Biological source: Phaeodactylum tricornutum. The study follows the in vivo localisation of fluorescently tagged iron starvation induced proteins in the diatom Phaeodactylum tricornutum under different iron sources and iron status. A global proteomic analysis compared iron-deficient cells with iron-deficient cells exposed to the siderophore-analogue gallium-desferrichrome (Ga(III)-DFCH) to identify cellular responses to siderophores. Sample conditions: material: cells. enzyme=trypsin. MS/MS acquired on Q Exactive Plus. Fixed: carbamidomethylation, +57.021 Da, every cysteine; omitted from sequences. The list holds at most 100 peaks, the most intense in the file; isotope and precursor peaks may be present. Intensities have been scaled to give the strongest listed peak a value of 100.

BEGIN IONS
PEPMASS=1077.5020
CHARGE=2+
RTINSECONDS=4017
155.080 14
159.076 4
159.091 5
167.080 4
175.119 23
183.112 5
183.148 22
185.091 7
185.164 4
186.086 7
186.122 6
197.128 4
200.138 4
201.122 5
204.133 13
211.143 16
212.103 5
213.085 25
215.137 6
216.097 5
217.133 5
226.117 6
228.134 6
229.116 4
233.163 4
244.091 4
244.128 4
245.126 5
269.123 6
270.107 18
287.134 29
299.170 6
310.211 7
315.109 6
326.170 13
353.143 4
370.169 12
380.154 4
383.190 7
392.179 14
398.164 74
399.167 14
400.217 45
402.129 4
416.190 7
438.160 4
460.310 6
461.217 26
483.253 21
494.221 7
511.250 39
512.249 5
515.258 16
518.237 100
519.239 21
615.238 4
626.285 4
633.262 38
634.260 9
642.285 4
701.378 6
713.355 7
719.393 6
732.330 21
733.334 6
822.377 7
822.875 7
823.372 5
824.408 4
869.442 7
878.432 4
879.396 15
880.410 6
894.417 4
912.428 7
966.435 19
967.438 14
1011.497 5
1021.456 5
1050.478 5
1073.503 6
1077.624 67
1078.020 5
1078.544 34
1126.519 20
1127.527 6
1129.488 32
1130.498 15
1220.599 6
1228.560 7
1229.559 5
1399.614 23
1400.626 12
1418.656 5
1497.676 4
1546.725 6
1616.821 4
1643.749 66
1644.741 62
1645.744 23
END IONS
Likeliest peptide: LPDGQPFGNVYSFVDGPCGK [0.99]
Modified residues: only the fixed ones
Chemical formula: C97H140N24O30S
Monoisotopic mass: 2152.9888 Da
Precursor mass error: +0.3 ppm
Explained intensity: 65%
From protein: CREG-like beta-barrel domain-containing protein (PTTT1_LOCUS20272, A0A8J9T292)
Residues: 60-79
Neutral mass: 2152.989 Da
Residues whose order the peaks leave open: L1-P2, P6-F7, G8-N9, P17-C18, G19-K20
Peaks accounted for: 518.237 y5 | 398.164 int PDGQ | 1643.749 y15 | 1644.741 y15 isotope | 511.250 b5 | 633.262 y6 | 1129.488 y10 | 461.217 y4 | 213.085 int PD | 1645.744 y15 2nd isotope | 1399.614 y13 | 183.148 a2 | 732.330 y7 | 483.253 a5 | 519.239 y5 isotope | 966.435 y9 | 270.107 int PDG | 515.258 int PFGNV | 211.143 b2 | 879.396 y8 | 1130.498 y10 isotope | 967.438 y9 isotope | 155.080 int GP | 399.167 int PDGQ isotope | 204.133 y2 | 326.170 b3 | 1400.626 y13 isotope | 634.260 y6 isotope | 186.086 int GQ | 494.221 b5-NH3 | 383.190 b4 | 416.190 int PFGN | 822.377 y15^2+ | 1228.560 y11 | 822.875 y15^2+ isotope | 185.091 int PD-CO | 733.334 y7 isotope | 226.117 int QP | 186.122 y2-H2O | 315.109 int GPC | 512.249 b5 isotope | 823.372 y15^2+ 2nd isotope | 245.126 int PF | 1229.559 y11 isotope | 217.133 int PF-CO | 642.285 int PDGQPF